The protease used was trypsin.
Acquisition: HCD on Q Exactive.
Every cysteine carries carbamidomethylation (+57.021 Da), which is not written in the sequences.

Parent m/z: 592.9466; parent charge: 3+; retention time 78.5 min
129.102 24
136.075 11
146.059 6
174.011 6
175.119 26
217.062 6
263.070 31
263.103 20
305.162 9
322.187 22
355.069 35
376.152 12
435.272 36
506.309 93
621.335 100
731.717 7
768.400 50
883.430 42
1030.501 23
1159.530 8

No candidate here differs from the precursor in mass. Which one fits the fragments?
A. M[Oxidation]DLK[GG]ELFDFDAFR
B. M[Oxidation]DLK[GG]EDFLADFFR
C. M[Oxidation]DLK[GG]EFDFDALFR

Answer: C
Matched b and y ions: 6 for A, 7 for B and 11 for C.

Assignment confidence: 99%
Marked peaks:
175.119 y1+
322.187 y2+
435.272 y3+
506.309 y4+
621.335 y5+
768.400 y6+
883.430 y7+
1030.501 y8+
1159.530 y9+
263.070 b2+
376.152 b3+
305.162 y2-NH3+
263.103 int(FD)